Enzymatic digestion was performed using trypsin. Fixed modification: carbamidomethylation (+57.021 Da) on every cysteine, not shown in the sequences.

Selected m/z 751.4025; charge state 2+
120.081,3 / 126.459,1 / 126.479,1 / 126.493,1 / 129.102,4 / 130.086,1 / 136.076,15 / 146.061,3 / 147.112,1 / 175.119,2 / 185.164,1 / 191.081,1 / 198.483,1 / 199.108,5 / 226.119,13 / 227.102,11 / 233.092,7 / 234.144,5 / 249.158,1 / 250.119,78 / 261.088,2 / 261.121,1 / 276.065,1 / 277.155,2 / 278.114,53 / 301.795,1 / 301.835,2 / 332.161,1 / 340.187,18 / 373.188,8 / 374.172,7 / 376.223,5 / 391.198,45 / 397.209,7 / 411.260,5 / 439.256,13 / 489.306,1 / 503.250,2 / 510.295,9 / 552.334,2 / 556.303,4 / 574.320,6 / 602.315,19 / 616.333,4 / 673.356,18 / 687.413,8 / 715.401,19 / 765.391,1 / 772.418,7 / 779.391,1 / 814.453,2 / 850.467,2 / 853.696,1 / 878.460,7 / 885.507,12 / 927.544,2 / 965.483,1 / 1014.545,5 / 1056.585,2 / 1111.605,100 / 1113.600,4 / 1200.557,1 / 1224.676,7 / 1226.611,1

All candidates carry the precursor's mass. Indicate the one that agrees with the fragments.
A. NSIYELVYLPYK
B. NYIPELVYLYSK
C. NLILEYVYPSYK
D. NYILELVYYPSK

B
Looking at matched b and y ions, we get 1 for A, 13 for B, 2 for C and 7 for D.

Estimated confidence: 99%
Peak identities: 147.112: y(1), 234.144: y(2), 397.209: y(3), 510.295: y(4), 673.356: y(5), 772.418: y(6), 885.507: y(7), 1014.545: y(8), 1111.605: y(9), 556.303: y(9)++, 1224.676: y(10), 278.114: b(2), 391.198: b(3), 129.102: y(1)-H2O, 130.086: y(1)-NH3, 261.088: b(2)-NH3, 373.188: b(3)-H2O, 374.172: b(3)-NH3, 250.119: a(2), 199.108: int PE-CO, 227.102: int PE, 249.158: int YI-CO, 277.155: int YI, 340.187: int IPE, 376.223: int LVY, 439.256: int PELV, 489.306: int LVYL, 503.250: int YIPE, 602.315: int PELVY, 715.401: int PELVYL, 136.076: Y immonium